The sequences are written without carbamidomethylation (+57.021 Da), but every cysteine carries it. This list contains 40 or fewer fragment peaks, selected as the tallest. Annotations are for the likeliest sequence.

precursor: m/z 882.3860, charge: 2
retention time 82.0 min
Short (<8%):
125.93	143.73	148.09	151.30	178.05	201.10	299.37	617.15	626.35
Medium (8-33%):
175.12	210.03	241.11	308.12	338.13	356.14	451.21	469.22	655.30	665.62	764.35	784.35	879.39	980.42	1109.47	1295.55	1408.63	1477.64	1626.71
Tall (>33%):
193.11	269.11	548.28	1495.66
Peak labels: 269.11 (b2+), 1495.66 (y13+), 548.28 (y5+), 980.42 (y9+), 1295.55 (y11+), 1109.47 (y10+), 241.11 (a2+), 356.14 (b3+), 1626.71 (y14+), 469.22 (b4+), 1408.63 (y12+), 451.21 (b4-H2O+), 764.35 (y7+), 1477.64 (y13-H2O+), 879.39 (y8+), 338.13 (b3-H2O+), 175.12 (y1+), 655.30 (b5+), 784.35 (b6+)
Interpretation: HMSLWETDTDASTNR (prob. 99%)
Molecular formula: C72H110N22O28S
Theoretical neutral mass: 1762.7581 Da
Matched intensity: 71%
Backbone bonds with an ion: 10 of 14
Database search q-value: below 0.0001

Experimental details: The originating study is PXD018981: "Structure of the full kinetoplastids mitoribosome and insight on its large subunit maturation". The study covers Leishmania tarentolae and Trypanosoma cruzi cruzi. Digested with trypsin. Run on Q Exactive.